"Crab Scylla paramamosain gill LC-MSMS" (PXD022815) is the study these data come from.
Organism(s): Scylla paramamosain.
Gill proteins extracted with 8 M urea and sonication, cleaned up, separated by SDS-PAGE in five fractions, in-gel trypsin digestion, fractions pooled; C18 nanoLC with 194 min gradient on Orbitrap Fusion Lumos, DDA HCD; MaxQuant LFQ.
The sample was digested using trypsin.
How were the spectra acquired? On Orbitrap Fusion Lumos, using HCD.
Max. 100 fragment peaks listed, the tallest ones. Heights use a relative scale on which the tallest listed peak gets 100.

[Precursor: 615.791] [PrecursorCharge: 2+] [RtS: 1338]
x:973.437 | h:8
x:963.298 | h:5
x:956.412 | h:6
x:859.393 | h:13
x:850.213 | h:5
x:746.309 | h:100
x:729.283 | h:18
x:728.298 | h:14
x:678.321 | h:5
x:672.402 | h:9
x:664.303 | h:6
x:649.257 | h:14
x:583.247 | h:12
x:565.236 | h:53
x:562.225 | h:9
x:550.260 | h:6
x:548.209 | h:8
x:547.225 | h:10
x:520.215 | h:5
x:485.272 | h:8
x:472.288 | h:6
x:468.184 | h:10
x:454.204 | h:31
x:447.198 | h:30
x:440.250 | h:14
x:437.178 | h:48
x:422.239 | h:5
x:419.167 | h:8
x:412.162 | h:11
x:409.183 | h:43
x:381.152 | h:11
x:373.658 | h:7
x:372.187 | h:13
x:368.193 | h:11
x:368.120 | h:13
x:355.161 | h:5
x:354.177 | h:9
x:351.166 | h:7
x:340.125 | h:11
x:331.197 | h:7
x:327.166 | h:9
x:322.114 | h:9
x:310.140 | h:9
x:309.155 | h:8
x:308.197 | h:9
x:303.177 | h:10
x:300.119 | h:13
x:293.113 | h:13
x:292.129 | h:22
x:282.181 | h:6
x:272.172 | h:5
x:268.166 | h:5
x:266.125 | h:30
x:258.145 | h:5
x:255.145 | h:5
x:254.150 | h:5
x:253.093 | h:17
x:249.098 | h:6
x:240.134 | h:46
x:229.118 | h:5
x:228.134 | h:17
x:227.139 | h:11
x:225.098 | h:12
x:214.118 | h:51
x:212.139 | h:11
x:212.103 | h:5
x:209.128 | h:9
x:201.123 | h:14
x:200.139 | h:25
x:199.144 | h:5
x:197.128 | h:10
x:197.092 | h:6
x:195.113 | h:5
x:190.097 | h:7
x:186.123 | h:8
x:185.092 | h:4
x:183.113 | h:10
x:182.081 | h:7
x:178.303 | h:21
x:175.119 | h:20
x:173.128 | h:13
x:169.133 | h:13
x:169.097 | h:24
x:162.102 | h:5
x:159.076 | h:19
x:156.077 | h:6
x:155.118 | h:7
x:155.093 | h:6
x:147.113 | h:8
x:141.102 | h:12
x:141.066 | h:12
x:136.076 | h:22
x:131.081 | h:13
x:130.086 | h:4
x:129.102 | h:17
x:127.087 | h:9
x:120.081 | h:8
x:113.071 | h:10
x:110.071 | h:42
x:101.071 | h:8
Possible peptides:
1. GTVNLPSDHQY (confidence 99%)
Elemental formula: C53H79N15O19; Share of listed intensity explained: 46%; Species: Scylla paramamosain; Observed mass: 1229.567 Da; Specificity: one end was not made by the enzyme; Residues whose order the peaks leave open: G1-T2
Peaks accounted for: 746.309 y6; 565.236 int PSDHQ; 437.178 int PSDH; 240.134 b3-H2O; 110.071 H immonium; 447.198 y3; 136.076 Y immonium; 292.129 y2-H2O; 159.076 b2; 729.283 y6-NH3; 728.298 y6-H2O; 649.257 y5; 293.113 y2-NH3; 859.393 y7; 372.187 b4; 131.081 a2; 300.119 int PSD; 141.066 b2-H2O; 381.152 int DHQ; 340.125 int SDH; 468.184 int SDHQ; 322.114 int SDH-H2O; 310.140 y2; 354.177 b4-H2O; 562.225 y4; 101.071 Q immonium; 973.437 y8; 485.272 b5; 182.081 y1; 373.658 y6^2+; 956.412 y8-NH3; 258.145 b3; 355.161 b4-NH3